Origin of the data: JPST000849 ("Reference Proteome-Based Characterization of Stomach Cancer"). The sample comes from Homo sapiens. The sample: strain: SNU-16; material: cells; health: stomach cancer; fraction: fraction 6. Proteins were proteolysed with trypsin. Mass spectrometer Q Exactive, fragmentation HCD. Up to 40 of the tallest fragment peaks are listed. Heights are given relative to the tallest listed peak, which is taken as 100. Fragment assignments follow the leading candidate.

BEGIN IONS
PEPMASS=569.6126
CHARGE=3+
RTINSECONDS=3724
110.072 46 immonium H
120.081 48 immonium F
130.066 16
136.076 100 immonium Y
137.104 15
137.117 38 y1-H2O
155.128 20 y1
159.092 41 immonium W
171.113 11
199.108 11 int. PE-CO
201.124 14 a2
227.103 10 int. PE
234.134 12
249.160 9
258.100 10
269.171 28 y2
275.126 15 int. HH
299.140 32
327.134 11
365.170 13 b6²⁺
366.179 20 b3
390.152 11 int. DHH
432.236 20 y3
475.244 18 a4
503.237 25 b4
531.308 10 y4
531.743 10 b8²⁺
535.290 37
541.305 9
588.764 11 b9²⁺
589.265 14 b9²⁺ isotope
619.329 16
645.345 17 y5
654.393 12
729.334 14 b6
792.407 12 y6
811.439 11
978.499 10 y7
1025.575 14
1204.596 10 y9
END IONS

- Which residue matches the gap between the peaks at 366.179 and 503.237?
  Gap 137.058: histidine (H), residue mass 137.059.

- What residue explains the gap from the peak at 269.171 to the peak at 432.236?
  A residue mass of 163.063, that of tyrosine (Y), matches the observed gap of 163.065.

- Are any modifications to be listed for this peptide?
  Yes; a heavy SILAC label on K13.

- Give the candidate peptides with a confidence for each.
  LDHHPEWFNVYNK(+8), secure, 99%

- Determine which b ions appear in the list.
  b3, b4, b6, b8 and b9.

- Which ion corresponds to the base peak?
  The ion immonium Y gives the peak at m/z 136.076; it corresponds to the immonium ion of tyrosine.

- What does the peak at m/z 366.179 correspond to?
  m/z 366.179 is b3: the first 3 residues (LDH), charge 1+.

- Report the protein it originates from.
  Pterin-4-alpha-carbinolamine dehydratase (PCBD1, P61457), residues 60 to 72.